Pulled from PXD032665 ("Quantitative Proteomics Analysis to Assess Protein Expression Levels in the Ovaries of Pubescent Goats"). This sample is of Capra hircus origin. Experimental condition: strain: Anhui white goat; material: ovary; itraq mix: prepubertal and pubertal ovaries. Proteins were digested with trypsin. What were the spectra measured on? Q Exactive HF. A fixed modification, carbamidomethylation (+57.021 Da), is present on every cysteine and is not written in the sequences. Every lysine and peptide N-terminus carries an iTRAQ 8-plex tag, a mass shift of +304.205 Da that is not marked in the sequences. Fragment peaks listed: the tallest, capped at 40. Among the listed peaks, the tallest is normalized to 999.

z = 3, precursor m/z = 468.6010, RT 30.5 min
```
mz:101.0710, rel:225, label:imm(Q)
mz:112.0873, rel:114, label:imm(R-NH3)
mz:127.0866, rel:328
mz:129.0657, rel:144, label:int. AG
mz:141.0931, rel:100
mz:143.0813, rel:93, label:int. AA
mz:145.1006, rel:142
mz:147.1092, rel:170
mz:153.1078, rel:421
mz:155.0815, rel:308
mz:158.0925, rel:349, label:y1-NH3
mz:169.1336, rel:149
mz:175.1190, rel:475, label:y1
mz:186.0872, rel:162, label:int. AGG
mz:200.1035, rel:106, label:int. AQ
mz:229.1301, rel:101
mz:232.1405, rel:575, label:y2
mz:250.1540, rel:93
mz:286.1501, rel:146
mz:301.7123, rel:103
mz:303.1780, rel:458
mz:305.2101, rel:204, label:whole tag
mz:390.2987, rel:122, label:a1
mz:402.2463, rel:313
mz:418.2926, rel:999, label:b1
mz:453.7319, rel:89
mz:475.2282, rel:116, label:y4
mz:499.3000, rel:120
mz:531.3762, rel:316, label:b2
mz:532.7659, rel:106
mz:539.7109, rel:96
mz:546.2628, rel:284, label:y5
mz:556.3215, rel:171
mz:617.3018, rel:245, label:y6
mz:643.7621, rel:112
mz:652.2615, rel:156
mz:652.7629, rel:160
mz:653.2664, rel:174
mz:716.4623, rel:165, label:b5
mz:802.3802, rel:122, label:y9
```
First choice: IIAGGAAAQDGR
Confidence in the match: very high
Mods: only the fixed ones
Calculated mass: 1402.7835 Da
Precursor error: -1.7 ppm
Intensity explained: 55%
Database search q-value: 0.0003